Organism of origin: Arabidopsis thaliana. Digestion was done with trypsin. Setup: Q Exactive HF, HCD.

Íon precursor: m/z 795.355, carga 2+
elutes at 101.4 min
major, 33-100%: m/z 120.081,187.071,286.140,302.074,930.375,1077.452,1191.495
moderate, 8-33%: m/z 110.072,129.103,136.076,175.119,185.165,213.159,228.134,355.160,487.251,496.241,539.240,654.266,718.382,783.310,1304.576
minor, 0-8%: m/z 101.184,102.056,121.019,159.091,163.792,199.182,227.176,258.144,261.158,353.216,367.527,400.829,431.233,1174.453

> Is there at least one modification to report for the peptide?
Yes. Modification list: carbamidomethylation on C10.

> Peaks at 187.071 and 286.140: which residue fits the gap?
gap=99.069; residue=valine (V); residue mass=99.068

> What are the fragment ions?
- E immonium, 102.056
- F immonium, 120.081
- y1, 175.119
- VL-CO internal, 185.165
- b2, 187.071
- VL internal, 213.159
- LN internal, 228.134
- a3, 258.144
- b3, 286.140
- b5-NH3, 496.241
- y4, 539.240
- y5, 654.266
- y6, 783.310
- y7, 930.375
- y8, 1077.452
- y9-NH3, 1174.453
- y9, 1191.495
- y10, 1304.576

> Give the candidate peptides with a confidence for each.
GEVLNFFEDC[+57.0215]GFR (high, 99%)

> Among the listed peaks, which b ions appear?
b2 and b3.

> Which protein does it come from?
ABC transporter G family member 37 (ABCG37, Q9LFH0), residues 432 to 444; the same sequence is also encoded elsewhere (other genes: 3).

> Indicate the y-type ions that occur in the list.
y1, y4, y5, y6, y7, y8, y9 and y10.

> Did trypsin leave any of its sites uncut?
No missed sites.